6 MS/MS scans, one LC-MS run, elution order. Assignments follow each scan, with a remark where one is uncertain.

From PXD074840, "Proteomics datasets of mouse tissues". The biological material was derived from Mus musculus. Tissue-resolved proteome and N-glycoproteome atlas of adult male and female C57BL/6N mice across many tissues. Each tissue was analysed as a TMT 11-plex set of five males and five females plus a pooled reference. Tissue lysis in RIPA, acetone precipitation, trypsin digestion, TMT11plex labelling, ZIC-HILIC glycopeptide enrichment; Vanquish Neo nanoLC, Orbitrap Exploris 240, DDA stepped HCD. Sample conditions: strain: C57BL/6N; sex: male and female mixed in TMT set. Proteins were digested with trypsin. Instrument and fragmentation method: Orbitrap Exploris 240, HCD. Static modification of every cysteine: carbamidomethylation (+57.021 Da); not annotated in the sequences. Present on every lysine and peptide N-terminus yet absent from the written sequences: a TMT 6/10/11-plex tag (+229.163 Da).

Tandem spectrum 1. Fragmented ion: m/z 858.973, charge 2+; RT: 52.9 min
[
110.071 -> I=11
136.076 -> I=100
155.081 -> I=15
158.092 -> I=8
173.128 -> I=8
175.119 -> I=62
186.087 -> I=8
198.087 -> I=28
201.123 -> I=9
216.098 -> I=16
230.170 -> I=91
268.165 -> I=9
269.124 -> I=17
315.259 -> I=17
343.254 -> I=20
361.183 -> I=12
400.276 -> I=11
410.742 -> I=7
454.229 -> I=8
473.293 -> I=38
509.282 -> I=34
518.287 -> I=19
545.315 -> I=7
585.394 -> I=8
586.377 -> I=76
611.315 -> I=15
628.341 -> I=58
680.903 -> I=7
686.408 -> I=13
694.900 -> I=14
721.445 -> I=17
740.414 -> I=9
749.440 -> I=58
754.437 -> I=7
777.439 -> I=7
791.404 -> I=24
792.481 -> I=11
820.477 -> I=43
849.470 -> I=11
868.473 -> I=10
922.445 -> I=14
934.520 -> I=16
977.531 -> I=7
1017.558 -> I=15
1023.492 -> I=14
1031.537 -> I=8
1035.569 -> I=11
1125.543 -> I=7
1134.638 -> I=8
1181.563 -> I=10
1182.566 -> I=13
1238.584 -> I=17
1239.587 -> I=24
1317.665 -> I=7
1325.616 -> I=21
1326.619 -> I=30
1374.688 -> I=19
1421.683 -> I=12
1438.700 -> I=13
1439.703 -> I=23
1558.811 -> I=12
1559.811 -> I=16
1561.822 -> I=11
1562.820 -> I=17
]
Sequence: LGPNEQYKFY
Confidence in the match: moderate, 75%
Runners-up: none of these, very weak, 25%
Annotated peaks: 686.41: y3 +KFY, 849.47: y4 +Y, 977.53: y5 +Q, 1317.67: y8 +PNE, 1374.69: y9 +G, 343.25: b1 +L, 400.28: b2 +G, 740.41: b5 +PNE, 868.47: b6 +Q, 1031.54: b7 +Y, 694.90: b8^2 +K, 315.26: a1, 136.08: Imm-Y, 230.17: tag ion

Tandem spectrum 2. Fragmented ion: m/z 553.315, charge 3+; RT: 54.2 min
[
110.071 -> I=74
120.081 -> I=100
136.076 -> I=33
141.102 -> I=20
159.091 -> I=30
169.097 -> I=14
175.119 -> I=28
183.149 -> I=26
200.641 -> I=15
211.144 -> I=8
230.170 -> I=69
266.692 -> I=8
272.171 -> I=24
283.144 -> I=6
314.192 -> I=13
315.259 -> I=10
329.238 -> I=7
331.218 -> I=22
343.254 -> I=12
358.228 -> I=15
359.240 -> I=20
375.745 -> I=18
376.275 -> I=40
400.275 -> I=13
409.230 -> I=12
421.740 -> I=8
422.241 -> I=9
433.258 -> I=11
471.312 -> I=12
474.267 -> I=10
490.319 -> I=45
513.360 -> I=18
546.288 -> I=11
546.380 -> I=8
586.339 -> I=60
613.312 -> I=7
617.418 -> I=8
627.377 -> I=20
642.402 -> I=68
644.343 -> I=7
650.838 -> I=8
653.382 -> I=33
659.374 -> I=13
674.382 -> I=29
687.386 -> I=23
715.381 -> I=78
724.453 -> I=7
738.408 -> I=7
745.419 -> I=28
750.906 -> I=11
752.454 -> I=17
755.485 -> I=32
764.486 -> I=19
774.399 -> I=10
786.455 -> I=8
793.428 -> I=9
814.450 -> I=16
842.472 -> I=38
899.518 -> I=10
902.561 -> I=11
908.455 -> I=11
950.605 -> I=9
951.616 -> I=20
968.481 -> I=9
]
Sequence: QLDEVPASIDALR isolated at M+2
Confidence in the match: very strong, 99%
Modified residues: only the fixed ones | Explained intensity: 32% | Bonds covered: 10 of 12
Annotated peaks: 175.12: y1 +R, 359.24: y3 +AL, 474.27: y4 +D, 674.38: y6 +SI, 745.42: y7 +A, 842.47: y8 +P, 421.74: y8^2, 358.23: b1 +Q, 471.31: b2 +L, 586.34: b3 +D, 715.38: b4 +E, 814.45: b5 +V, 687.39: a4, 786.46: a5, 230.17: tag ion, 422.24: y8^2 iso1

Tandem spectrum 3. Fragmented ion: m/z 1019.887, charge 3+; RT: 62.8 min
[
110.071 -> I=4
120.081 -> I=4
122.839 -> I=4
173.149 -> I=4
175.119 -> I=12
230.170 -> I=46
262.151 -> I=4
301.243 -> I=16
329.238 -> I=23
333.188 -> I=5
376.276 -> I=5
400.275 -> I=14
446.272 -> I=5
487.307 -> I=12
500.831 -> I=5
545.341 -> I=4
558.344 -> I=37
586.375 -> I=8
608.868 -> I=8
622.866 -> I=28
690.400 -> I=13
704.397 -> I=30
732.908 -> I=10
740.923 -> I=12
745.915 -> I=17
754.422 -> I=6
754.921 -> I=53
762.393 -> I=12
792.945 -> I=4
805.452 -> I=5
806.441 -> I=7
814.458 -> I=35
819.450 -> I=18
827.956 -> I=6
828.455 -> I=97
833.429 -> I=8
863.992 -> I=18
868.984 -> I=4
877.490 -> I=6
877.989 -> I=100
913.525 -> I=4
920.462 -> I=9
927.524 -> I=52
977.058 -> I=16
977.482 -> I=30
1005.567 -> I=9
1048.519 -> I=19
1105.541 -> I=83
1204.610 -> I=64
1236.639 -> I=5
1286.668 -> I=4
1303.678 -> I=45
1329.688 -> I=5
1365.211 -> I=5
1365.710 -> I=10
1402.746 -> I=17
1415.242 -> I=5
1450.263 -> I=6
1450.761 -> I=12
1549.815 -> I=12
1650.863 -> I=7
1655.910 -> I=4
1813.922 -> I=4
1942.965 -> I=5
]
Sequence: VASVGKDEYTFVVVGAGSAGCVLASR
Confidence in the match: very strong, 99%
Modified residues: only the fixed ones | Explained intensity: 84% | Bonds covered: 23 of 25
Annotated peaks: 175.12: y1 +R, 262.15: y2 +S, 333.19: y3 +A, 446.27: y4 +L, 545.34: y5 +V, 762.39: y7 +GC, 833.43: y8 +A, 920.46: y9 +S, 977.48: y10 +G, 1048.52: y11 +A, 1105.54: y12 +G, 1204.61: y13 +V, 1303.68: y14 +V, 1402.75: y15 +V, 1549.82: y16 +F, 1650.86: y17 +T, 1813.92: y18 +Y, 1942.97: y19 +E, 1236.64: y22^2 +GKD, 1329.69: y24^2 +SV, 1365.21: y25^2 +A, 329.24: b1 +V, 400.28: b2 +A, 487.31: b3 +S, 586.38: b4 +V, 500.83: b6^2 +GK, 558.34: b7^2 +D, 622.87: b8^2 +E, 704.40: b9^2 +Y, 754.92: b10^2 +T, 1655.91: b11 +F, 828.46: b11^2, 877.99: b12^2 +V, 927.52: b13^2 +V, 977.06: b14^2 +V, 1005.57: b15^2 +G, 745.92: b10-H2O^2, 819.45: b11-H2O^2, 868.98: b12-H2O^2, 301.24: a1, 120.08: Imm-F, 230.17: tag ion, 1365.71: y25^2 iso1

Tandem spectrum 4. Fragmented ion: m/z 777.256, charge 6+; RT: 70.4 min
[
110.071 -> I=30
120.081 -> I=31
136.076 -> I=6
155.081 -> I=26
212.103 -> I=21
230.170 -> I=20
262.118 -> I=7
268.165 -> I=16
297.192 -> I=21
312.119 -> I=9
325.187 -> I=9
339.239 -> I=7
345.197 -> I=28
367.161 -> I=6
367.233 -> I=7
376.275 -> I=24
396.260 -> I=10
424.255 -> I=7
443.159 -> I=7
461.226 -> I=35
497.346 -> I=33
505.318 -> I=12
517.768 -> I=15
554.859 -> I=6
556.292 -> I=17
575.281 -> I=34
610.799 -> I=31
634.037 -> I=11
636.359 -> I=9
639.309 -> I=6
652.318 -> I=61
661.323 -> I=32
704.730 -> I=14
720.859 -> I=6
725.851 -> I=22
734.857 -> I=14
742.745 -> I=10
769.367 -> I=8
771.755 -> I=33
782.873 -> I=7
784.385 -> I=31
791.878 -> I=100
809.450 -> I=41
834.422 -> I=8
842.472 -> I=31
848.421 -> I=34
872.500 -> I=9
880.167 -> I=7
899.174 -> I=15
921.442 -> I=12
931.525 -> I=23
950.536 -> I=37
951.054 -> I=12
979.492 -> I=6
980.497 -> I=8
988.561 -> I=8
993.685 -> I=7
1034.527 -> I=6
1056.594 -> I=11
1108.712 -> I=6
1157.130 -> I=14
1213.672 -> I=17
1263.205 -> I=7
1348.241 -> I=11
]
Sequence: DPNPMHIDATFNIIGPGLVLSNPDRPCHQIDLFKK isolated at M+1
Confidence in the match: very strong, 99%
Modified residues: only the fixed ones | Explained intensity: 83% | Bonds covered: 24 of 34
Annotated peaks: 376.28: y1 +K, 993.69: y4 +LFK, 497.35: y4^2, 1108.71: y5 +D, 554.86: y5^2, 872.50: y10^2, 634.04: y11^3 +R, 1056.59: y13^2 +PD, 704.73: y13^3, 742.75: y14^3 +N, 1157.13: y15^2 +S, 771.76: y15^3, 1213.67: y16^2 +L, 809.45: y16^3, 1263.21: y17^2 +V, 842.47: y17^3, 880.17: y18^3 +L, 899.17: y19^3 +G, 931.53: y20^3 +P, 345.20: b1 +D, 556.29: b3 +PN, 784.39: b5 +PM, 921.44: b6 +H, 461.23: b6^2, 1034.53: b7 +I, 517.77: b7^2, 575.28: b8^2 +D, 610.80: b9^2 +A, 661.32: b10^2 +T, 734.86: b11^2 +F, 791.88: b12^2 +N, 848.42: b13^2 +I, 652.32: b10-H2O^2, 725.85: b11-H2O^2, 782.87: b12-H2O^2, 155.08: internal GP, 212.10: internal PN, 262.12: internal FN, 268.17: internal IGP, 325.19: internal IGPG, 367.23: internal PGLV, 110.07: Imm-H, 120.08: Imm-F, 230.17: tag ion

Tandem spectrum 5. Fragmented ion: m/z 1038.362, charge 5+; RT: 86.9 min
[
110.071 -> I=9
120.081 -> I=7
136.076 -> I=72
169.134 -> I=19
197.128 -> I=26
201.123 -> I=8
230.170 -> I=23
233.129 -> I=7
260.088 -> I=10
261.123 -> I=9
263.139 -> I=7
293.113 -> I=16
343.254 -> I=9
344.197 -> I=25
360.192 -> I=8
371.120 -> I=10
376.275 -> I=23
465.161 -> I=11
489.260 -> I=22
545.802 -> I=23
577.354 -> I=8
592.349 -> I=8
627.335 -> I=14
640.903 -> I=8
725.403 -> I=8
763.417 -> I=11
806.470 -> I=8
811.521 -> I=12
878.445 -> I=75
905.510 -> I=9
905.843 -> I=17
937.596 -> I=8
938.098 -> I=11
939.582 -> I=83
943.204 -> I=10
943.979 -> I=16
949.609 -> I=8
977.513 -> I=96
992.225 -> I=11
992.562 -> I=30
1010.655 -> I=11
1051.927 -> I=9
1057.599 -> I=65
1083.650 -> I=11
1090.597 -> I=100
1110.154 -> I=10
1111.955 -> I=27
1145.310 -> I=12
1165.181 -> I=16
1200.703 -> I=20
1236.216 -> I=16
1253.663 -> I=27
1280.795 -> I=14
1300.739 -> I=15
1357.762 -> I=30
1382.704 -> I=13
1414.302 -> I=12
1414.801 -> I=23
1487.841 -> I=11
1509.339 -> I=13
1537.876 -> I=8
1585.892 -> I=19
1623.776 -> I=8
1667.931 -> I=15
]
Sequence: LFSGEDVLYEGDSIVYPVFINEAAYYEKHVAFLKSEK isolated at M+1
Confidence in the match: very strong, 99%
Modified residues: only the fixed ones | Explained intensity: 79% | Bonds covered: 23 of 36
Annotated peaks: 376.28: y1 +K, 592.35: y3 +SE, 949.61: y4 +K, 1280.80: y7 +AFL, 640.90: y7^2, 937.60: y10^2 +KHV, 1083.65: y12^2 +YE, 1165.18: y13^2 +Y, 1200.70: y14^2 +A, 1236.22: y15^2 +A, 1300.74: y16^2 +E, 1357.76: y17^2 +N, 905.51: y17^3, 1414.30: y18^2 +I, 943.20: y18^3, 1487.84: y19^2 +F, 992.23: y19^3, 1585.89: y21^2 +PV, 1057.60: y21^3, 1111.96: y22^3 +Y, 343.25: b1 +L, 577.35: b3 +FS, 763.42: b5 +GE, 878.45: b6 +D, 977.51: b7 +V, 1090.60: b8 +L, 1253.66: b9 +Y, 1382.70: b10 +E, 1623.78: b13-H2O, 169.13: internal PV-CO, 197.13: internal PV, 201.12: internal SI, 233.13: internal YP-CO, 260.09: internal GDS, 261.12: internal YP, 263.14: internal VY, 293.11: internal YE, 344.20: internal PVF, 360.19: internal VYP, 465.16: internal YEGD, 110.07: Imm-H, 120.08: Imm-F, 136.08: Imm-Y, 230.17: tag ion, 905.84: y17^3 iso1, 938.10: y10^2 iso1, 992.56: y19^3 iso1, 1414.80: y18^2 iso1

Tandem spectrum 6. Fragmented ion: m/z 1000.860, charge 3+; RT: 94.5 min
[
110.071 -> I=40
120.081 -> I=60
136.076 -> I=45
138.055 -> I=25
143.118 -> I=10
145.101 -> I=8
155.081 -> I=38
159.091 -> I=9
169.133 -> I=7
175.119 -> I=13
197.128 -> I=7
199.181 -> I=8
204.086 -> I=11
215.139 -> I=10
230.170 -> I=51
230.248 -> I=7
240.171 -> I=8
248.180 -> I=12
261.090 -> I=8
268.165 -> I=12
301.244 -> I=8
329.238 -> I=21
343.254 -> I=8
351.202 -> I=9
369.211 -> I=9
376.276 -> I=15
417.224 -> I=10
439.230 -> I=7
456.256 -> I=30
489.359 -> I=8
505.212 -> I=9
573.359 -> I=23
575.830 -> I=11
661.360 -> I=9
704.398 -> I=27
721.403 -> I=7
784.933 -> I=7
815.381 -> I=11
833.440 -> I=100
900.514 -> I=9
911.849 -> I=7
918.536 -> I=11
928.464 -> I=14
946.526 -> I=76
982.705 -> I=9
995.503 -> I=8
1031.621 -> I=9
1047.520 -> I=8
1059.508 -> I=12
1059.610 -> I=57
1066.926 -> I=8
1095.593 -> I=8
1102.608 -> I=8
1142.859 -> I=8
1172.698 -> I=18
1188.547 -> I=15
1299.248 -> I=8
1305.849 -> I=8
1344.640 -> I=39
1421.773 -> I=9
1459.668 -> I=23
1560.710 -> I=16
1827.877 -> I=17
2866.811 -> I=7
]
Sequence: VPFMELIIPGITN[Deamidated]GVEMLNNMPSPR isolated at M+1
Confidence in the match: strong, 90%
Modified residues: deamidation on N13 | Explained intensity: 66% | Bonds covered: 16 of 24
Annotated peaks: 175.12: y1 +R, 456.26: y4 +PSP, 815.38: y7 +NNM, 928.46: y8 +L, 1059.51: y9 +M, 1188.55: y10 +E, 1344.64: y12 +GV, 1459.67: y13 +N[Deamidated], 1560.71: y14 +T, 1827.88: y17 +PGI, 329.24: b1 +V, 573.36: b3 +PF, 704.40: b4 +M, 833.44: b5 +E, 946.53: b6 +L, 1059.61: b7 +I, 1172.70: b8 +I, 439.23: y4-NH3, 301.24: a1, 918.54: a6, 1031.62: a7, 155.08: internal PG, 197.13: internal IT-H2O, 215.14: internal IT, 261.09: internal ME, 268.17: internal IPG, 369.21: internal PGIT, 505.21: internal PFME, 120.08: Imm-F, 230.17: tag ion